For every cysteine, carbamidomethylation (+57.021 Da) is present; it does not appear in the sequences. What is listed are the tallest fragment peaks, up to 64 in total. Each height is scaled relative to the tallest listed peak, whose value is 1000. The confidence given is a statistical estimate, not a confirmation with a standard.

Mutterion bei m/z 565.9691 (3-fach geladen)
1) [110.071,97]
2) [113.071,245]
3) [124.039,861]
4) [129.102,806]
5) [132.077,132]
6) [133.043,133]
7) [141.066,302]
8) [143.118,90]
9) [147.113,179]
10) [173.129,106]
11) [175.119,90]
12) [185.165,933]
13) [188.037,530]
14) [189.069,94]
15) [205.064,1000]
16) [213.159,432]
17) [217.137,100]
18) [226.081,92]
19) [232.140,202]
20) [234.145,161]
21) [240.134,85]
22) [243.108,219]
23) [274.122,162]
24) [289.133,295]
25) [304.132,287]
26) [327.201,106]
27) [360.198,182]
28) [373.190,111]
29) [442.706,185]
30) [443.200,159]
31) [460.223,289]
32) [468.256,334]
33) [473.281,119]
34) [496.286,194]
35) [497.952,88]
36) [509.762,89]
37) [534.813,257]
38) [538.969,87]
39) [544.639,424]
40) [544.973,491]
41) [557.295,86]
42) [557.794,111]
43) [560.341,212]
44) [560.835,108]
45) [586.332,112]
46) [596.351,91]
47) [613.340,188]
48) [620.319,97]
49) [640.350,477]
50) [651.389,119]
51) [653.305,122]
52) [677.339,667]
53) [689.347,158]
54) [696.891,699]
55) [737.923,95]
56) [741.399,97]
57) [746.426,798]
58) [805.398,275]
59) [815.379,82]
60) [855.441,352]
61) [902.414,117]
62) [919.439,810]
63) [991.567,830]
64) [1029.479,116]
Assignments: {"147.113": "y1", "234.145": "y2", "468.256": "y4", "596.351": "y5", "991.567": "y9", "496.286": "y9(2+)", "640.350": "y11(2+)", "696.891": "y12(2+)", "746.426": "y13(2+)", "497.952": "y13(3+)", "205.064": "b2", "304.132": "b3", "129.102": "y1-18", "141.066": "b2-64", "240.134": "b3-64", "544.639": "precursor-64(3+)", "373.190": "VLC internal", "110.071": "H immonium", "133.043": "C(cam) immonium", "544.973": "precursor-64(3+) 13C"}
Best hit: GM(ox)VLCKPGQIKPHSK (firm)
Calculated mass: 1694.8960 Da
Precursor mass error: -6.2 ppm
Matched intensity: 43%
Cleavages seen: 8 of 14
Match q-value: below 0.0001
Observed mass: 1694.885 Da
Order not fixed by the main ion series: G1-M2, C5-K6, P7-I10, P12-H13
Likely also present: LVNQGM(ox)IQGR (2+), giving y1 175.119, b2 213.159, y2 232.140, b3 327.201, y3 360.198, y4 473.281, y5 620.319, y6 677.339, y7 805.398, y8 919.439

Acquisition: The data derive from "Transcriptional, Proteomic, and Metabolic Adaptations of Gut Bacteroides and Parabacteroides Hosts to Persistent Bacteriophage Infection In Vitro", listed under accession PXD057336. enzyme=trypsin. The measurements used Orbitrap Exploris 480 as the mass spectrometer and HCD for fragmentation.